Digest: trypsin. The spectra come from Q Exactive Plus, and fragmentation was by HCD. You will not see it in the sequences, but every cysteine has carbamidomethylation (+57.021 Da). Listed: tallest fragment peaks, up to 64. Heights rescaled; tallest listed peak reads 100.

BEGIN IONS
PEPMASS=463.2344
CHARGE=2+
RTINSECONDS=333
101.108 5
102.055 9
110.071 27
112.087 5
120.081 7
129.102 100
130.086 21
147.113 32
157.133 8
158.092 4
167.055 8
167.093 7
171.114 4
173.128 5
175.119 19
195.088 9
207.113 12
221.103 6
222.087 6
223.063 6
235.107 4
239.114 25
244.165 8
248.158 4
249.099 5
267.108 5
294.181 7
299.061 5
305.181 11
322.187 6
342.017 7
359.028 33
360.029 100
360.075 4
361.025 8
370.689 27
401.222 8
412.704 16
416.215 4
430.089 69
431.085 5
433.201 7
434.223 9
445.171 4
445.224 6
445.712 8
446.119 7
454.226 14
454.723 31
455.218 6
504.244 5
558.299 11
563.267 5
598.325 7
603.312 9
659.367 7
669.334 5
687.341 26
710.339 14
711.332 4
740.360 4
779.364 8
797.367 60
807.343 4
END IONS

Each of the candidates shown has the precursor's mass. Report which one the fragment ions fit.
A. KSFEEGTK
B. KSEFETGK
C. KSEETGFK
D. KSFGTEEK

Choose A, KSFEEGTK. Matched b and y ions stand at 8 for A, 6 for B, 5 for C and 5 for D.

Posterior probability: 99%
Labelled peaks: 101.108 (a1); 102.055 (Imm-E); 120.081 (Imm-F); 129.102 (y1-H2O); 130.086 (y1-NH3); 147.113 (y1); 248.158 (y2); 305.181 (y3); 416.215 (y4-H2O); 434.223 (y4); 454.226 (precursor-H2O^2); 454.723 (precursor-NH3^2); 563.267 (y5); 710.339 (y6); 779.364 (b7); 797.367 (y7)